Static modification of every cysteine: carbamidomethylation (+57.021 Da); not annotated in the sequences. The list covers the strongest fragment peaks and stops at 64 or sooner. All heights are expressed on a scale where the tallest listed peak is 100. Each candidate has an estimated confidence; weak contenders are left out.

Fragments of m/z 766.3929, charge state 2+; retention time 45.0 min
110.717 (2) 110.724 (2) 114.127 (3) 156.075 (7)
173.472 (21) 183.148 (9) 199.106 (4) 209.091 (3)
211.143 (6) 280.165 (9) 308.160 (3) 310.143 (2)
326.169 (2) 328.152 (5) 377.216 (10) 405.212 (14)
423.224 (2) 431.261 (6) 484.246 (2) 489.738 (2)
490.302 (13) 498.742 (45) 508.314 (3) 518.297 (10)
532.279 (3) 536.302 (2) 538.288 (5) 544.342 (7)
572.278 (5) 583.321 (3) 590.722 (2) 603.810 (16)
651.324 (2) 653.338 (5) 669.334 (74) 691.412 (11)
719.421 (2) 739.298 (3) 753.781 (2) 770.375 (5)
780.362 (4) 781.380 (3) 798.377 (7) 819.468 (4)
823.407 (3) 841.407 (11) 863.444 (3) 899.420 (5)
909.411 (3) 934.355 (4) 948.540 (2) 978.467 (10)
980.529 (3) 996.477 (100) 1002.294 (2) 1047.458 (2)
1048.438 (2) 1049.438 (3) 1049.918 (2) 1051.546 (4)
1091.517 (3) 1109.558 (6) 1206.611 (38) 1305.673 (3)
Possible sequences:
- EPVPLPTEPPFTAH | very high
Molecular formula: C72H106N16O21
Matched intensity: 71%
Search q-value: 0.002
Protein: Transaltion initiation factor (sce3, B6K480)
Protein positions: 71-84
Protein's organism: Schizosaccharomyces japonicus
Neutral mass: 1530.771 Da
Termini: one end was not made by the enzyme
Stretches of unproven order: E1-P2, P10-T12
Interpreted peaks:
m/z 156.075: y1+ +H
m/z 572.278: y5+
m/z 669.334: y6+ +P
m/z 798.377: y7+ +E
m/z 899.420: y8+ +T
m/z 996.477: y9+ +P
m/z 498.742: y9++
m/z 1109.558: y10+ +L
m/z 1206.611: y11+ +P
m/z 603.810: y11++
m/z 653.338: y12++ +V
m/z 326.169: b3+ +EPV
m/z 423.224: b4+ +P
m/z 536.302: b5+ +L
m/z 863.444: b8+ +PTE
m/z 1305.673: b12+
m/z 651.324: y6-H2O+
m/z 780.362: y7-H2O+
m/z 978.467: y9-H2O+
m/z 489.738: y9-H2O++
m/z 209.091: b2-H2O+
m/z 308.160: b3-H2O+
m/z 405.212: b4-H2O+
m/z 518.297: b5-H2O+
m/z 199.106: a2+
m/z 508.314: a5+
m/z 183.148: internal-PL-CO
m/z 211.143: internal-PL
m/z 328.152: internal-PTE
m/z 538.288: internal-PLPTE

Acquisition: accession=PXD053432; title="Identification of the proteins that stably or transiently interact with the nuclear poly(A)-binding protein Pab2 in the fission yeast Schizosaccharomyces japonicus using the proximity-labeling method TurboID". Source species: Schizosaccharomyces japonicus. The sample: material: vegetative cells; genotype: Pab2-TurboID fusion; treatment: bait: Pab2-TurboID proximity labeling; extract: streptavidin enrichment of biotinylated proteins. For digestion, trypsin was used. Fragmentation: HCD; instrument: Orbitrap Fusion.